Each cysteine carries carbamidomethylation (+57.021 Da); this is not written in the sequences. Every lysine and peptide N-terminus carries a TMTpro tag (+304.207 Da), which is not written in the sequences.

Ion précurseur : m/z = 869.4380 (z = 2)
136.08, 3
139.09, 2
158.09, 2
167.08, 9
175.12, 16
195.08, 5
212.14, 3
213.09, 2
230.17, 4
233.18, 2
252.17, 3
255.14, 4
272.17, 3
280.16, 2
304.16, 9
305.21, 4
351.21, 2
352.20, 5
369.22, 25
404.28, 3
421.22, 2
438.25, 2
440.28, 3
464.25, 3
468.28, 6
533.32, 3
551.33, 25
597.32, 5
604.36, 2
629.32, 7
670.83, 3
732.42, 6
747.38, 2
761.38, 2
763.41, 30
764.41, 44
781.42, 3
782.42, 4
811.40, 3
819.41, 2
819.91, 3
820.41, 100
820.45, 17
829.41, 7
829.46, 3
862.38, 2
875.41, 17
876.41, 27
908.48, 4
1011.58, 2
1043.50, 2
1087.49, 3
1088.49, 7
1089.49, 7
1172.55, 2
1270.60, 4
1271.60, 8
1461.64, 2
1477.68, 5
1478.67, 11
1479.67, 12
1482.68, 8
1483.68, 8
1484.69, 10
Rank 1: VEAQPLS[Phospho]PLDER
Certainty: 90%
Other candidates: none
Modifications: phosphorylation on S7; Formula: C66[13C]7H122N17[15N]2O27P; From protein: MAGE-like protein 2 (MAGEL2, Q9UJ55); Order taken from the database: P5-S7, P8-D10
Explained peaks:
136.08, 3 unknown
139.09, 2 unknown
158.09, 2 y_1-17
167.08, 9 unknown
175.12, 16 y_1
195.08, 5 unknown
212.14, 3 unknown
213.09, 2 unknown
230.17, 4 unknown
233.18, 2 unknown
252.17, 3 unknown
255.14, 4 unknown
272.17, 3 unknown
280.16, 2 unknown
304.16, 9 y_2
305.21, 4 whole tag
351.21, 2 unknown
352.20, 5 unknown
369.22, 25 unknown
404.28, 3 b_1
421.22, 2 unknown
438.25, 2 unknown
440.28, 3 unknown
464.25, 3 unknown
468.28, 6 unknown
533.32, 3 b_2
551.33, 25 unknown
597.32, 5 unknown
604.36, 2 b_3
629.32, 7 y_5
670.83, 3 unknown
732.42, 6 b_4
747.38, 2 unknown
761.38, 2 unknown
763.41, 30 unknown
764.41, 44 unknown
781.42, 3 unknown
782.42, 4 unknown
811.40, 3 unknown
819.41, 2 unknown
819.91, 3 unknown
820.41, 100 unknown
820.45, 17 parent-98^2+
829.41, 7 unknown
829.46, 3 unknown
862.38, 2 unknown
875.41, 17 unknown
876.41, 27 unknown
908.48, 4 y_8-98
1011.58, 2 b_7-98
1043.50, 2 unknown
1087.49, 3 unknown
1088.49, 7 unknown
1089.49, 7 unknown
1172.55, 2 unknown
1270.60, 4 unknown
1271.60, 8 unknown
1461.64, 2 unknown
1477.68, 5 unknown
1478.67, 11 unknown
1479.67, 12 unknown
1482.68, 8 unknown
1483.68, 8 unknown
1484.69, 10 unknown

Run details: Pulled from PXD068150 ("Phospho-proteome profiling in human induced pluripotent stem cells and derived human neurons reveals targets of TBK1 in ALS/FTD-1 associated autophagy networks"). Taxonomy: Homo sapiens. The sample: method: TMTpro 18-plex, Orbitrap HCD MS2. The sample was digested using trypsin. Fragmentation technique: HCD.